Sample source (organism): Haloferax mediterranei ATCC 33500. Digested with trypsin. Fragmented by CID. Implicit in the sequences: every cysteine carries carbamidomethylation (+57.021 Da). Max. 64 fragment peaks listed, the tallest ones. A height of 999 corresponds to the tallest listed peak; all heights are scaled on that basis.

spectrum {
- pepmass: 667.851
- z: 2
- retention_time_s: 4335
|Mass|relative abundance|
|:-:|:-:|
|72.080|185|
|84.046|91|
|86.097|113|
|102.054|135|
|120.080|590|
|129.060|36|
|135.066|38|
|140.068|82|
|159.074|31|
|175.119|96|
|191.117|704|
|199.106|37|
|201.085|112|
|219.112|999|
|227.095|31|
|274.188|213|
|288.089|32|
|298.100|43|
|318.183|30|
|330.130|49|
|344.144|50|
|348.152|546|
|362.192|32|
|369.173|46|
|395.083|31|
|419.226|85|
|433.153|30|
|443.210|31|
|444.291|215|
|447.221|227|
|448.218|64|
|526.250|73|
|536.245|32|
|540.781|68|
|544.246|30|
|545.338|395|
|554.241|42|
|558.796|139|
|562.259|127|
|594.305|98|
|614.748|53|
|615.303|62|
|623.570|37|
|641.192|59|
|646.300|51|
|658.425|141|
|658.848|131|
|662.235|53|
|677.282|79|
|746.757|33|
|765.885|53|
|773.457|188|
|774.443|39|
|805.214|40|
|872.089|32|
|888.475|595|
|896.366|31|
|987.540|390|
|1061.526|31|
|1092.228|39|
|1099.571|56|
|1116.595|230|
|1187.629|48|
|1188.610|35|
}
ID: FAEVDDITGIVR 0.99
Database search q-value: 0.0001
Precursor neutral mass: 1333.687 Da
Peaks accounted for: Imm-V (72.080); Imm-L/I (86.097); Imm-E (102.054); Imm-F (120.080); internal-TG (159.074); y1 (175.119); a2 (191.117); internal-AE (201.085); b2 (219.112); y2 (274.188); internal-VDD (330.130); internal-EVD (344.144); b3 (348.152); a4 (419.226); internal-VDDI (443.210); y4 (444.291); b4 (447.221); b5-H2O (544.246); y5 (545.338); y10++ (558.796); b5 (562.259); y6 (658.425); precursor-H2O++ (658.848); b6 (677.282); y7 (773.457); y8 (888.475); y9 (987.540); b10 (1061.526); y10-NH3 (1099.571); y10 (1116.595); y11 (1187.629)